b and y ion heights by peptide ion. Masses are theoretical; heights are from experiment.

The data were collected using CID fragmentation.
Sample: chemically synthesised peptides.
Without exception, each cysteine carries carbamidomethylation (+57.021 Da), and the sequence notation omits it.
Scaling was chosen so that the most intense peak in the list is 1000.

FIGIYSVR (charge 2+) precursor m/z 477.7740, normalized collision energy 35
peak 175.119 I=5 "y1+";
peak 261.160 I=244 "b2+";
peak 274.187 I=6 "y2+";
peak 318.181 I=50 "b3+";
peak 319.187 I=7 "y5++";
peak 347.698 I=2 "y6++";
peak 361.219 I=43 "y3+";
peak 404.240 I=40 "y7++";
peak 431.265 I=131 "b4+";
peak 524.283 I=313 "y4+";
peak 594.329 I=24 "b5+";
peak 637.367 I=33 "y5+";
peak 681.361 I=4 "b6+";
peak 694.388 I=1000 "y6+";
peak 780.429 I=3 "b7+";
peak 807.472 I=10 "y7+"

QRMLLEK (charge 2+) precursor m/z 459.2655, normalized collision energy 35
peak 147.113 I=167 "y1+";
peak 265.149 I=8 "b4++";
peak 276.155 I=112 "y2+";
peak 285.167 I=40 "b2+";
peak 317.186 I=1 "y5++";
peak 321.691 I=13 "b5++";
peak 386.213 I=61 "b6++";
peak 389.239 I=85 "y3+";
peak 395.236 I=13 "y6++";
peak 416.207 I=27 "b3+";
peak 502.324 I=37 "y4+";
peak 529.292 I=184 "b4+";
peak 633.364 I=85 "y5+";
peak 642.376 I=591 "b5+";
peak 771.418 I=1000 "b6+";
peak 789.465 I=135 "y6+"

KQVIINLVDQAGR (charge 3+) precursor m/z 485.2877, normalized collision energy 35
peak 152.092 I=1 "y3++";
peak 175.119 I=8 "y1+";
peak 216.122 I=9 "y4++";
peak 232.140 I=59 "y2+";
peak 235.160 I=5 "b4++";
peak 257.161 I=2 "b2+";
peak 273.635 I=65 "y5++";
peak 291.702 I=11 "b5++";
peak 303.178 I=93 "y3+";
peak 323.169 I=120 "y6++";
peak 348.724 I=48 "b6++";
peak 356.229 I=20 "b3+";
peak 379.711 I=47 "y7++";
peak 405.266 I=415 "b7++";
peak 431.236 I=100 "y4+";
peak 436.733 I=64 "y8++";
peak 454.800 I=582 "b8++";
peak 469.313 I=53 "b4+";
peak 493.275 I=9 "y9++";
peak 512.313 I=88 "b9++";
peak 546.263 I=1000 "y5+";
peak 549.817 I=15 "y10++";
peak 576.343 I=54 "b10++";
peak 582.397 I=70 "b5+";
peak 599.351 I=7 "y11++";
peak 611.861 I=60 "b11++";
peak 640.372 I=20 "b12++";
peak 645.331 I=272 "y6+";
peak 663.380 I=11 "y12++";
peak 696.440 I=157 "b6+";
peak 758.416 I=21 "y7+";
peak 809.524 I=263 "b7+";
peak 872.458 I=7 "y8+";
peak 908.593 I=37 "b8+";
peak 985.543 I=1 "y9+";
peak 1023.620 I=3 "b9+";
peak 1098.627 I=1 "y10+"

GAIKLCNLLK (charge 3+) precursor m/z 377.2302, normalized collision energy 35
peak 129.066 I=75 "b2+";
peak 147.113 I=23 "y1+";
peak 187.144 I=6 "y3++";
peak 242.150 I=13 "b3+";
peak 242.168 I=13 "b5++";
peak 244.166 I=3 "y4++";
peak 260.197 I=13 "y2+";
peak 322.183 I=10 "b6++";
peak 324.181 I=5 "y5++";
peak 370.245 I=5 "b4+";
peak 373.281 I=1 "y3+";
peak 379.205 I=1 "b7++";
peak 380.723 I=1 "y6++";
peak 435.747 I=11 "b8++";
peak 444.770 I=99 "y7++";
peak 483.329 I=3 "b5+";
peak 487.324 I=44 "y4+";
peak 501.312 I=1000 "y8++";
peak 536.831 I=14 "y9++";
peak 643.360 I=3 "b6+";
peak 647.354 I=3 "y5+";
peak 757.403 I=2 "b7+";
peak 760.439 I=4 "y6+";
peak 870.487 I=1 "b8+";
peak 888.534 I=1 "y7+"

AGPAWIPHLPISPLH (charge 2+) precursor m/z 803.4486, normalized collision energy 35
peak 226.119 I=6 "b3+";
peak 269.161 I=9 "y2+";
peak 297.156 I=27 "b4+";
peak 366.214 I=60 "y3+";
peak 453.246 I=32 "y4+";
peak 457.266 I=5 "y8++";
peak 472.261 I=8 "b9++";
peak 483.235 I=159 "b5+";
peak 505.793 I=24 "y9++";
peak 562.335 I=21 "y10++";
peak 566.330 I=31 "y5+";
peak 577.329 I=25 "b11++";
peak 596.319 I=344 "b6+";
peak 655.374 I=60 "y11++";
peak 663.382 I=257 "y6+";
peak 669.372 I=32 "b13++";
peak 690.893 I=103 "y12++";
peak 693.372 I=63 "b7+";
peak 739.419 I=106 "y13++";
peak 776.466 I=127 "y7+";
peak 830.431 I=43 "b8+";
peak 913.525 I=43 "y8+";
peak 943.515 I=152 "b9+";
peak 1010.578 I=1000 "y9+";
peak 1040.568 I=17 "b10+";
peak 1123.662 I=151 "y10+";
peak 1153.652 I=48 "b11+";
peak 1240.684 I=56 "b12+";
peak 1309.742 I=54 "y11+";
peak 1337.736 I=14 "b13+";
peak 1380.779 I=17 "y12+";
peak 1450.821 I=94 "b14+";
peak 1534.853 I=2 "y14+"